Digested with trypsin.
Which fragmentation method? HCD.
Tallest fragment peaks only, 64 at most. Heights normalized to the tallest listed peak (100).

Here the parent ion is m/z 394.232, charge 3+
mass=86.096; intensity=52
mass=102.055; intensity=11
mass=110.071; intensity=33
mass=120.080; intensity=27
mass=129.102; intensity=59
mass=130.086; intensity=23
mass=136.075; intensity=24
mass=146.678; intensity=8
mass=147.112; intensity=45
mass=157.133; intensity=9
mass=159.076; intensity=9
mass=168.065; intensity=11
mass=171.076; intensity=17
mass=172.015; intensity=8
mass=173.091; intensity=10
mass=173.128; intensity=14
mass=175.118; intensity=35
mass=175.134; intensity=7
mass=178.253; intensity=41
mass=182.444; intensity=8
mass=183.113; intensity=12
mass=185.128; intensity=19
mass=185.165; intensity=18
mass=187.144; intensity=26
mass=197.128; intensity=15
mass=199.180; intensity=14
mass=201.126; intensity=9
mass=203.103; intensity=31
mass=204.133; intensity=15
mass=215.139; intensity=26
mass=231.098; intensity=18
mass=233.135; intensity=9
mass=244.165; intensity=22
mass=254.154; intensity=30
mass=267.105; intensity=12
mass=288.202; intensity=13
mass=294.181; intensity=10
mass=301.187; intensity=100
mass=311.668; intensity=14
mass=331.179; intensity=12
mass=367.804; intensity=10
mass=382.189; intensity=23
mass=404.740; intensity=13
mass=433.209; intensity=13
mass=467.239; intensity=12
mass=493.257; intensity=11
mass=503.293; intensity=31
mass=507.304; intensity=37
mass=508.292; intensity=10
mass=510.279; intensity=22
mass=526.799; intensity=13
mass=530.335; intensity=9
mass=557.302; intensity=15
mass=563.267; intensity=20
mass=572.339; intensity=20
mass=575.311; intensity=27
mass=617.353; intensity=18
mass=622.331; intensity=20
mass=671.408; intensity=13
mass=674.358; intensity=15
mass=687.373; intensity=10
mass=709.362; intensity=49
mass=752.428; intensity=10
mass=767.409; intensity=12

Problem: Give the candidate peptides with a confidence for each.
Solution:
* KPFHVSALPGK	99%

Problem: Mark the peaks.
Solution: imm L/I = 86.096, imm H = 110.071, imm F = 120.080, y1-H2O = 129.102, y1-NH3 = 130.086, y1 = 147.112, y2 = 204.133, y3 = 301.187, int. PFH = 382.189, y8++ = 404.740, b4-NH3 = 493.257, b4 = 510.279, y10++ = 526.799, y6 = 572.339, y7 = 671.408, b7 = 767.409

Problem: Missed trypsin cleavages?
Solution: It has none.